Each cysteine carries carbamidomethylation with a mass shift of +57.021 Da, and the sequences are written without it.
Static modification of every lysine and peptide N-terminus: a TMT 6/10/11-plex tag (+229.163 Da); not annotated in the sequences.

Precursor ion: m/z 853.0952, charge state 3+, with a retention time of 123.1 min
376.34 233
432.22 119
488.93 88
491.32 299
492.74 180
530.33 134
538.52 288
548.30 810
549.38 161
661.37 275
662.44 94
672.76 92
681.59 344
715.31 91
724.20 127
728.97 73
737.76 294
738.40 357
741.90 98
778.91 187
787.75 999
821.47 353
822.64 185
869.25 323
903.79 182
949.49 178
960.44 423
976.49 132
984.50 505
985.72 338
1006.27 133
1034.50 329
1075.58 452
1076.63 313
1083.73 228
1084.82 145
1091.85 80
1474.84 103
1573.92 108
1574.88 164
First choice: EADGNM[Oxidation]LVGNDIVYCLGDK, probability 99%
Modifications: oxidation on M6; Elemental formula: C103[13C]8H179N25[15N]2O37S2; Calculated mass: 2556.2606 Da; Mass error: +1.3 ppm; Matched intensity: 73%; Backbone bonds with an ion: 11 of 18; Protein match: Glyceraldehyde-3-phosphate dehydrogenase (GAPDH3, A0SNX1); Residues: 69-87; Observed mass: 2556.264 Da; Order not fixed by the main ion series: E1-M6, G9-D11
Assignments:
376.34 233 y1+
432.22 119 b6++
488.93 88 b7++
491.32 299 y2+
492.74 180 y6++
530.33 134 y3-H2O+
538.52 288 b8++
548.30 810 y3+
549.38 161 y3+ M+1
661.37 275 y4+
662.44 94 y4+ M+1
672.76 92 ?
681.59 344 b11++
715.31 91 ?
724.20 127 ?
728.97 73 b12-H2O++
737.76 294 b12++
738.40 357 ?
741.90 98 y11++
778.91 187 ?
787.75 999 b13++
821.47 353 y5+
822.64 185 y5+ M+1
869.25 323 b14++
903.79 182 ?
949.49 178 ?
960.44 423 ?
976.49 132 b7+
984.50 505 y6+
985.72 338 ?
1006.27 133 ?
1034.50 329 ?
1075.58 452 b8+
1076.63 313 b8+ M+1
1083.73 228 y7+
1084.82 145 y7+ M+1
1091.85 80 ?
1474.84 103 b12+
1573.92 108 b13+
1574.88 164 ?

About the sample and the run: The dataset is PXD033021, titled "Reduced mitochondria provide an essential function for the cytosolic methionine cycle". Sample source (organism): Paratrimastix pyriformis. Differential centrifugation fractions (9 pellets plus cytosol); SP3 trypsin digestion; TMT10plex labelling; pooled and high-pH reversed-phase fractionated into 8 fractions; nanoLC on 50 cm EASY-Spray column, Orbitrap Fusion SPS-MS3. For digestion, trypsin was used. MS/MS on Orbitrap Fusion, fragmentation by CID. Expect fragment mass errors of up to 0.5 m/z.